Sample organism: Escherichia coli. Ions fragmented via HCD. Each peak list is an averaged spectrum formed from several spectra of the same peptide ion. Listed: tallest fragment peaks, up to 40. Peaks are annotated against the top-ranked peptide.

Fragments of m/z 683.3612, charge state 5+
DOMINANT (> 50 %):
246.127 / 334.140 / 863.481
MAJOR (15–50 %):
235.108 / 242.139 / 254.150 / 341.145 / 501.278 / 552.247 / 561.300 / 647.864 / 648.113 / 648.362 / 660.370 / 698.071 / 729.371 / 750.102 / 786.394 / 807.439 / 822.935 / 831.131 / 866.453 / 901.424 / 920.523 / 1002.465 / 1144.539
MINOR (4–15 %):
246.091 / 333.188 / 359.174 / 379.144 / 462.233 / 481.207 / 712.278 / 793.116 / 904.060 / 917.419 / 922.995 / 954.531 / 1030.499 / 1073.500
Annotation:
698.071  y18+++
750.102  y20+++
793.116  y21+++
831.131  y22+++
863.481  y23+++
334.140  b3
481.207  b4
552.247  b5
712.278  b6
341.145  int. PNE
379.144  int. FAC(+57.02)
Best candidate: AFDFAC(+57.02)LPNEGVGLARLEFIINRMIGVHPR
Confidence: probable, 90%
Explained intensity: 33%
Backbone bonds with an ion: 9 of 29
Species: Escherichia coli
Residues whose order the peaks leave open: A1-D3, G11-V12, G13-R30